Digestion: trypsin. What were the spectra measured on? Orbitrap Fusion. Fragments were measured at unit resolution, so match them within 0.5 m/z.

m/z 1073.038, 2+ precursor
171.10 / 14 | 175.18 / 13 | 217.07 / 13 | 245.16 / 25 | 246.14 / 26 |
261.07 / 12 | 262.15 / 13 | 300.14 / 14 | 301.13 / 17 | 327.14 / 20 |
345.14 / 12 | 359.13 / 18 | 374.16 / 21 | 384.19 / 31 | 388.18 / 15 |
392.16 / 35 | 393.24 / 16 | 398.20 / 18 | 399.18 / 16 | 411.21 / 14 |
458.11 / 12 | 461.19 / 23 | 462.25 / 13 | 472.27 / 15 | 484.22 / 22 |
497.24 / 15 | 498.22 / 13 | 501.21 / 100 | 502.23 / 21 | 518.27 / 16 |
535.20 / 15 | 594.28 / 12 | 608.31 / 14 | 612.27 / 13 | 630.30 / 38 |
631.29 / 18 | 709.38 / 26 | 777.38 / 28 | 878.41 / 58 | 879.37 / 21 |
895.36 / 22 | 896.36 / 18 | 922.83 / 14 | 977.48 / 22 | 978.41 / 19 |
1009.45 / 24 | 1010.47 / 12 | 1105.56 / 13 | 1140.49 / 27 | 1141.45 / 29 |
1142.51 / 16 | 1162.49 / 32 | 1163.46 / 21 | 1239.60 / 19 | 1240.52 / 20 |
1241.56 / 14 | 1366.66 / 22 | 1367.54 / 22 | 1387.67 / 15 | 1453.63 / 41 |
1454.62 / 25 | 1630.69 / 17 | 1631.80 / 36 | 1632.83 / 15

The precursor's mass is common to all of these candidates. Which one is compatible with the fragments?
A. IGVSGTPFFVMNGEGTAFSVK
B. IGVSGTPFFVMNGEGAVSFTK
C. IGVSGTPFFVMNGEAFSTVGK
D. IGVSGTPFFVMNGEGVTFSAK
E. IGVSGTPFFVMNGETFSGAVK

E fits best.

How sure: almost certain, 99%
Peaks accounted for: 246.14: y2+; 374.16: y4+; 461.19: y5+; 608.31: y6+; 709.38: y7+; 895.36: y9+; 1009.45: y10+; 1140.49: y11+; 1239.60: y12+; 1630.69: y15+; 171.10: b2+; 612.27: b7+; 300.14: y3-NH3+; 497.24: b6-H2O+; 594.28: b7-H2O+; 977.48: a10+; 878.41: a9+ or y9-NH3+; 1010.47: y10+ isotope